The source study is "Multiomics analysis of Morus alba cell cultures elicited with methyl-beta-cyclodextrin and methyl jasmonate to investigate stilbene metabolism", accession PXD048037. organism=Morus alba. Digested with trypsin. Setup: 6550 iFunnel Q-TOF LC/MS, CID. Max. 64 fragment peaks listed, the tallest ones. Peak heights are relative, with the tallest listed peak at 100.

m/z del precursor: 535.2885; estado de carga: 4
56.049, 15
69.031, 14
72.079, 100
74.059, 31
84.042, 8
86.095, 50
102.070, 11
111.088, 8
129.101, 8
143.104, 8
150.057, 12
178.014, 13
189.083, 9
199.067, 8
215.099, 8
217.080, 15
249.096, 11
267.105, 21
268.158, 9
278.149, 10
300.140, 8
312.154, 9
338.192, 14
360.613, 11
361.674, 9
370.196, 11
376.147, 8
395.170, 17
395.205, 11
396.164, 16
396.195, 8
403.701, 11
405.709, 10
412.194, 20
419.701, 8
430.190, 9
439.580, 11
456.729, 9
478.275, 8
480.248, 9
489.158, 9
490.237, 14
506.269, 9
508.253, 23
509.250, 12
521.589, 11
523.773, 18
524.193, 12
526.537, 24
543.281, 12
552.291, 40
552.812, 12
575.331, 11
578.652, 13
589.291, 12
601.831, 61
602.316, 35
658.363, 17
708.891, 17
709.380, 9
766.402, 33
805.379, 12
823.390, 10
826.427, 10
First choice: EHQIVDTLVGPSLKDEVMK
Conf.: very likely
Modifications: none | Elemental formula: C93H156N24O31S | Calculated monoisotopic mass: 2137.1089 Da | Precursor mass error: +7.5 ppm | Order not shown by the fragments: E1-H2, P11-D15, E16-V17
Peak labels: 72.08 = immonium V; 74.06 = y1²⁺; 86.10 = immonium L/I; 129.10 = y1-H2O; 189.08 = b3-H2O²⁺; 215.10 = internal VD; 217.08 = internal DT; 249.10 = b2-H2O; 267.11 = b2; 278.15 = y2; 361.67 = b6²⁺; 395.17 = b3; 412.19 = b7²⁺; 478.28 = internal HQIV; 490.24 = b4-H2O; 506.27 = y4; 508.25 = b4; 523.77 = y9²⁺; 543.28 = y10-H2O²⁺; 552.29 = y10²⁺; 601.83 = y11²⁺; 658.36 = y12²⁺; 708.89 = y13²⁺; 766.40 = y14²⁺; 805.38 = b7-H2O; 823.39 = b7